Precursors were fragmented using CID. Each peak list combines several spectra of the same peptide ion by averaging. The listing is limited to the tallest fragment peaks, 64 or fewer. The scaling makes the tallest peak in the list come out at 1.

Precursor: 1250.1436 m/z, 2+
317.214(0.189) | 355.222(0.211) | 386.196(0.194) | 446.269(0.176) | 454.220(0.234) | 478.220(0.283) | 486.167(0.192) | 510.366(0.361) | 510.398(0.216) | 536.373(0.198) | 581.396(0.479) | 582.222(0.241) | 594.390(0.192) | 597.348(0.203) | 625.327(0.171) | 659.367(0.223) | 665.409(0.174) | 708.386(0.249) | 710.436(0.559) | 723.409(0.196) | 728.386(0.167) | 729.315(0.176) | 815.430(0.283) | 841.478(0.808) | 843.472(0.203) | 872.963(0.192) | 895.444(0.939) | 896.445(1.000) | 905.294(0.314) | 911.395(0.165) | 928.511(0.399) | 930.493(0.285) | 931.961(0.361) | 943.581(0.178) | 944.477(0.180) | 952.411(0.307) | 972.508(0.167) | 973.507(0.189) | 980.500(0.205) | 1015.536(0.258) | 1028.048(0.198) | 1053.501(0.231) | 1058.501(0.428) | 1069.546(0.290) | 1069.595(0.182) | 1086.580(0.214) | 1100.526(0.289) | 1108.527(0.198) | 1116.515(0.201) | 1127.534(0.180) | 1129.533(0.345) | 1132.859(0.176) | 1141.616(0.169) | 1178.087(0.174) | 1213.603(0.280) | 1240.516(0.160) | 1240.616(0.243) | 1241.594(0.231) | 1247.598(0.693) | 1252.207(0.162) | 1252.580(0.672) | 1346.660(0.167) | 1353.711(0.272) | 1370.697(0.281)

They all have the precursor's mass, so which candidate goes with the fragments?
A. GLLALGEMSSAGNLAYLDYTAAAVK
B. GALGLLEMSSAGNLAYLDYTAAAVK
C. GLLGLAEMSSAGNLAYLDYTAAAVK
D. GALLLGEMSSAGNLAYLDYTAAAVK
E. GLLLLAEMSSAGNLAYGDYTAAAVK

Option: E; peptide: GLLLLAEMSSAGNLAYGDYTAAAVK. Matched ions (b and y): 4 for A, 3 for B, 3 for C, 4 for D and 14 for E.

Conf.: confident
Interpreted peaks: 317.21 [y3]; 723.41 [y7]; 895.44 [y9]; 1058.50 [y10]; 1129.53 [y11]; 1108.53 [y22(2+)]; 510.37 [b5]; 581.40 [b6]; 710.44 [b7]; 841.48 [b8]; 928.51 [b9]; 1015.54 [b10]; 1086.58 [b11]; 1370.70 [b14]; 1240.62 [b13-17]; 1353.71 [b14-17]; 1241.59 [p-17(2+)]; 896.45 [y9 isotope]